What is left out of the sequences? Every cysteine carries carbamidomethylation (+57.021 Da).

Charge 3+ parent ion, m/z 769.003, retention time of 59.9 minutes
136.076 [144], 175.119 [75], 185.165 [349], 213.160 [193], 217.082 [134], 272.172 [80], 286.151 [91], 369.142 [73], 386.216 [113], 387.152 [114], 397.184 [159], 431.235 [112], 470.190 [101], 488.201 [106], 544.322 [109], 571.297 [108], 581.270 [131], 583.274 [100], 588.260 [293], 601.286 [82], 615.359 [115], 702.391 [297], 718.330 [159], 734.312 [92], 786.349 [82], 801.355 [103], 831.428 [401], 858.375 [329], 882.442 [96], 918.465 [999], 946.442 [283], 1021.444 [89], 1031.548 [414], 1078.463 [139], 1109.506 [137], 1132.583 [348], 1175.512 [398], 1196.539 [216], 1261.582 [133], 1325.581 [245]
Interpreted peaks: y1 (175.119) | y5 (581.270) | y7 (801.355) | y8 (858.375) | y9 (1021.444) | y10 (1078.463) | y11 (1175.512) | y11^2 (588.260) | y16^2 (786.349) | b8 (734.312) | internal PGGGQ (397.184) | imm(Y) (136.076)
Best candidate: QSGGYGPSPGGGQPGYGGYGEYGR
Certainty: 90%
Molecular formula: C100H137N29O35 | Share of listed intensity explained: 26% | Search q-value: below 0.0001 | From protein: FHA domain-containing protein FhaA (fhaA, P71590) | Organism: Mycobacterium tuberculosis | Stretches of unproven order: Q1-S8, P9-Q13, G18-Y19, G20-G23
Further peaks fit a co-eluting peptide: IVESYDLM[Oxidation]NAGGPR (2+), giving b2 (213.160) | y2 (272.172) | y4 (386.216) | y6 (571.297) | y7 (718.330) | y9 (946.442) | y10 (1109.506) | y11 (1196.539) | y12 (1325.581)

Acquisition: organism=Mycobacterium tuberculosis H37Rv. Digest: trypsin. Measured on Orbitrap Eclipse.